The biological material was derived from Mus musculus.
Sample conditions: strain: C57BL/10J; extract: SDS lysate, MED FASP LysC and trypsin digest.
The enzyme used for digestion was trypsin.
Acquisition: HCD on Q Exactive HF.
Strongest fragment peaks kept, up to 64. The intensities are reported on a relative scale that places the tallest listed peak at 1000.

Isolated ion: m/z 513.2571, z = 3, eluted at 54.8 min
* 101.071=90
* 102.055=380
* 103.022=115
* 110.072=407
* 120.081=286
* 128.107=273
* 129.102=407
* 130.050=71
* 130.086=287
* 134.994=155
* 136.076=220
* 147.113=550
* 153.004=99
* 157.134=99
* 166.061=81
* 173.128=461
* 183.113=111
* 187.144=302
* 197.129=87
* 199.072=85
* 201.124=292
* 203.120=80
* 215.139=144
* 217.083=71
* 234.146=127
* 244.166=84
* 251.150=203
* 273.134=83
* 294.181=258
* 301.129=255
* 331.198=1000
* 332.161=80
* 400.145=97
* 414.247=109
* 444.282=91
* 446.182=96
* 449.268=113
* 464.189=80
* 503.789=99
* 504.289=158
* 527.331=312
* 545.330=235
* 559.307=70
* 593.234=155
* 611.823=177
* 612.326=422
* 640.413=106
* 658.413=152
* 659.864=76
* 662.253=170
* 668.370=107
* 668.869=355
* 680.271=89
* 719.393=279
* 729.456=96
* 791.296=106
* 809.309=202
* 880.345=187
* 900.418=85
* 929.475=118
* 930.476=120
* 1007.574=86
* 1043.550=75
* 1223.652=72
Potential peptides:
  HYYESEALTIPSK [99%]
PTMs: none; Elemental formula: C70H104N16O23; Bond coverage: 11 of 12; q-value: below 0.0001; Neutral mass: 1536.749 Da; Order not shown by the fragments: H1-Y2
Interpreted peaks:
- E immonium, 102.055
- H immonium, 110.072
- y1-H2O, 129.102
- y1-NH3, 130.086
- Y immonium, 136.076
- y1, 147.113
- y2, 234.146
- a2, 273.134
- b2, 301.129
- y3, 331.198
- y4, 444.282
- b3-H2O, 446.182
- b3, 464.189
- y5, 545.330
- b4, 593.234
- y6, 658.413
- b5-H2O, 662.253
- b5, 680.271
- y7, 729.456
- b6-H2O, 791.296
- b6, 809.309
- b7, 880.345